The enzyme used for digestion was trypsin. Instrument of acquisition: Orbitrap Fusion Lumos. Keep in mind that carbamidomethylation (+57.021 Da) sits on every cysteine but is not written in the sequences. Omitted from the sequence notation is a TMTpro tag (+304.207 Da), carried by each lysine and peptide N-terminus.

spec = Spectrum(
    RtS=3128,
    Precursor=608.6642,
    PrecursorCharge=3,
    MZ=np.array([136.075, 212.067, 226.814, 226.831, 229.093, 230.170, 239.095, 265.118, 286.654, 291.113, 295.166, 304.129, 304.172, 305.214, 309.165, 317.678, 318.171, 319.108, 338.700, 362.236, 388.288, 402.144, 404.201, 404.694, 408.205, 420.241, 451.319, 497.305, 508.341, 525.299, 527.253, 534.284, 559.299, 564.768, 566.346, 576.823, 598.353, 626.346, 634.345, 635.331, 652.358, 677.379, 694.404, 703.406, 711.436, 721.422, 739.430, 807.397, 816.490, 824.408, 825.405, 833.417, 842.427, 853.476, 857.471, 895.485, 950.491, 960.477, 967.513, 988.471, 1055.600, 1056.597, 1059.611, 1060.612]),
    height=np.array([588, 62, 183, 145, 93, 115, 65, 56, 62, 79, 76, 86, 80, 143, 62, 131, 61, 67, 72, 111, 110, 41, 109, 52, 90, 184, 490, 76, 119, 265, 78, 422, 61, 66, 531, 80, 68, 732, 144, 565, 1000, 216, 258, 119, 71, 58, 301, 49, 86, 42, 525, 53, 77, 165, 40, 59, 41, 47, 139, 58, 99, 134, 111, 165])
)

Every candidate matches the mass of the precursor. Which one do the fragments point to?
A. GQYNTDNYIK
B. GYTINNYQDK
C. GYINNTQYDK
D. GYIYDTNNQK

B, namely GYTINNYQDK. Matched ions (b and y): 2 for A, 10 for B, 6 for C and 3 for D.

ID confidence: high, 99%
Fragment assignments: 451.32 y1 +K; 566.35 y2 +D; 694.40 y3 +Q; 857.47 y4 +Y; 362.24 b1 +G; 525.30 b2 +Y; 626.35 b3 +T; 739.43 b4 +I; 853.48 b5 +N; 967.51 b6 +N; 677.38 y3-NH3; 338.70 y3-H2O^2; 721.42 b4-H2O; 950.49 b6-NH3; 497.31 a2; 598.35 a3; 711.44 a4; 229.09 internal NN; 265.12 internal YT; 136.08 immonium Y; 305.21 cleaved tag